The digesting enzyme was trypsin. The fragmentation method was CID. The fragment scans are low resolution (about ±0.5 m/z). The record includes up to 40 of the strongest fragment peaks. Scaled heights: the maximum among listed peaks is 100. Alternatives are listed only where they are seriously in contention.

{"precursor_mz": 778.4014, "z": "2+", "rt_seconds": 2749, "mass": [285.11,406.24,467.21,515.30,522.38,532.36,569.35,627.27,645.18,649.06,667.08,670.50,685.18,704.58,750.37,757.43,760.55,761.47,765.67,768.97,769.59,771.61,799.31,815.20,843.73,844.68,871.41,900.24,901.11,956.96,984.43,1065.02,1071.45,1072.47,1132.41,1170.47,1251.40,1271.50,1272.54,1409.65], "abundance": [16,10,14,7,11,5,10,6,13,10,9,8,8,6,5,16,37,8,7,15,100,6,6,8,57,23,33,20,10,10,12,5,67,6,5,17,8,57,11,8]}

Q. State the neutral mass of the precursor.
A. 1554.788 Da, found by subtracting 1.00728 from the m/z and multiplying the difference by 2.

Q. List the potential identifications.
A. NGITVSLNSTYTGTK, probability 0.99

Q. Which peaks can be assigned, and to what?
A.
406.24 → y4
569.35 → y5
670.50 → y6
757.43 → y7
871.41 → y8
984.43 → y9
1071.45 → y10
1170.47 → y11
1271.50 → y12
285.11 → b3
685.18 → b7
799.31 → b8
1409.65 → b14
627.27 → y12-18(2+)
467.21 → b5-18
1132.41 → b11-18
769.59 → precursor-18(2+)
1072.47 → y10 13C
1272.54 → y12 13C

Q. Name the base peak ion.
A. The identity of the m/z 769.59 peak is precursor-18(2+): the whole peptide after loss of water.

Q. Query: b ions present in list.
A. b3, b7, b8 and b14.

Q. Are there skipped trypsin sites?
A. No, none.